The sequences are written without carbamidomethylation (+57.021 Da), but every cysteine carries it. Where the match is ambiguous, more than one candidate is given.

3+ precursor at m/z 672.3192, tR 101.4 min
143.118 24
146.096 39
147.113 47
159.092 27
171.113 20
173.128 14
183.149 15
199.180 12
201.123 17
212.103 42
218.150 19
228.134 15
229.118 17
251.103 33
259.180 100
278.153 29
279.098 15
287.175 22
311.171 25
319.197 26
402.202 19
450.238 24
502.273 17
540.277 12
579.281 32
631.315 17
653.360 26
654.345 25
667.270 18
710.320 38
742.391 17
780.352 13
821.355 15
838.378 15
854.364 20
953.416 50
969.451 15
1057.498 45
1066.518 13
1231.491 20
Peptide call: LNTATGLIDYDQMEMTAK, confident
Error: -1.5 ppm
Intensity explained: 46%
Bonds covered: 9 of 17
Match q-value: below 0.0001
Fragment assignments:
- y1, 147.113
- y2, 218.150
- y3, 319.197
- y4, 450.238
- y5, 579.281
- y6, 710.320
- y7, 838.378
- y10, 1231.491
- b2, 228.134
- y2-NH3, 201.123
- y7-NH3, 821.355
- b3-H2O, 311.171
- b6-H2O, 540.277
- b7-H2O, 653.360
- b7-NH3, 654.345
- internal GL-CO, 143.118
- internal GL, 171.113
- internal ID, 229.118
- internal DY-CO, 251.103
- internal DY, 279.098

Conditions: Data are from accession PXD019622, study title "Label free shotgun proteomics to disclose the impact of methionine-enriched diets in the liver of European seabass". Material from Dicentrarchus labrax was analysed. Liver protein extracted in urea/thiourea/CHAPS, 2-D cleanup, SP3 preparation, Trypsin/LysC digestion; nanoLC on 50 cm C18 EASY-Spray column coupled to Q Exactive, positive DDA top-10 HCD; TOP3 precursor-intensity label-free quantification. The sample: material: liver; time: 85 days of feeding. The digestion used trypsin. MS used: Q Exactive.